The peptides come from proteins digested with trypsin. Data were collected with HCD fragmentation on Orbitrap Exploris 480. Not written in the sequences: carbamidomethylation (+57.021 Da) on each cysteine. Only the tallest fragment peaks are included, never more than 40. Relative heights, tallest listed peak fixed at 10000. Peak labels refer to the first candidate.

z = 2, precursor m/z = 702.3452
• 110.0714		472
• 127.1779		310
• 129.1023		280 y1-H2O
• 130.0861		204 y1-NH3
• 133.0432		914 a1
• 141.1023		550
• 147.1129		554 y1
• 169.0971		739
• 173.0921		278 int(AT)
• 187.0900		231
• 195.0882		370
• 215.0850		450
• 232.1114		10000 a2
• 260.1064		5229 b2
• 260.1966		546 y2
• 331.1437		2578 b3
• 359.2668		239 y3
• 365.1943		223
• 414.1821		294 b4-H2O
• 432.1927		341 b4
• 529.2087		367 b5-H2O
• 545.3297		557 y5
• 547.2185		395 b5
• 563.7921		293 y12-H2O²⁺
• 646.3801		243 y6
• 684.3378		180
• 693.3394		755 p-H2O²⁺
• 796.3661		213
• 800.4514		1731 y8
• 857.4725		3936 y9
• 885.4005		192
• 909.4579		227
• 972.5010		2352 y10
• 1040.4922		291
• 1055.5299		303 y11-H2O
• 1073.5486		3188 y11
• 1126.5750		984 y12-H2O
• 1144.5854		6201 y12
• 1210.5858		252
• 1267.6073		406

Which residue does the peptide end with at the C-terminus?
K, that is, lysine.

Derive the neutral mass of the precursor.
1402.676 Da, found by subtracting 1.00728 from the m/z and multiplying the difference by 2.

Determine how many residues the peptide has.
Peptide length = 14 residues.

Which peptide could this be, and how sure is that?
1) CVATDGPGTGEVLK	99%

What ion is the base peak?
The peak at m/z 232.1114 is the ion a2, which here means the first 2 residues (CV), charge 1+, minus CO.

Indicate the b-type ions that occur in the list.
b2, b3, b4 and b5.